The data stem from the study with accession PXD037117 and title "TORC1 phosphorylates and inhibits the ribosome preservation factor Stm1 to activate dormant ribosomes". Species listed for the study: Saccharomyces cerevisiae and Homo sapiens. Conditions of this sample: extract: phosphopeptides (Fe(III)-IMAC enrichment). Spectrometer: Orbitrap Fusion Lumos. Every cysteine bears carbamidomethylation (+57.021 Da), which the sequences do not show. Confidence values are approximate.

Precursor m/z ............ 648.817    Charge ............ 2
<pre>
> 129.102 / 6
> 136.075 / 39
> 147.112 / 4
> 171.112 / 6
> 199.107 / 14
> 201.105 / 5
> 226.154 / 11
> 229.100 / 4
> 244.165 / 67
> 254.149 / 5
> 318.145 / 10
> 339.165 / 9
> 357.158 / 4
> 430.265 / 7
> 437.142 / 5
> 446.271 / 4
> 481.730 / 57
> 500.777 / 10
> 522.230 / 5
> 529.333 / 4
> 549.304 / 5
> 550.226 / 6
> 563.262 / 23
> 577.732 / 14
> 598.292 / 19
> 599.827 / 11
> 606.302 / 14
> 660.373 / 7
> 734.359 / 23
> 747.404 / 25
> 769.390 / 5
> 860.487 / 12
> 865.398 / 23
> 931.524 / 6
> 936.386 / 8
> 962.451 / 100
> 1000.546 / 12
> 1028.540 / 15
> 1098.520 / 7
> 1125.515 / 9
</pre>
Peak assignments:
* 147.11 = y1
* 244.17 = y2
* 430.27 = y4
* 529.33 = y5
* 660.37 = y6
* 747.40 = y7
* 860.49 = y8
* 931.52 = y9
* 1098.52 = y10
* 598.29 = y11^2
* 199.11 = b2
* 437.14 = b4
* 550.23 = b5
* 129.10 = y1-18
* 226.15 = y2-18
* 1000.55 = y10-98
* 500.78 = y10-98^2
* 549.30 = y11-98^2
* 339.17 = b4-98
* 769.39 = b8-98
* 936.39 = b9-18
* 171.11 = a2
* 522.23 = a5
* 599.83 = precursor-98^2
* 318.15 = int(SMV)
Match: TPS(ph)ALSMVSVPK
Conf.: 99%
Mods: phosphorylation on S3; Matched intensity: 45%; Bond coverage: 10 of 11; Neutral mass: 1295.619 Da; Order not shown by the fragments: S9-V10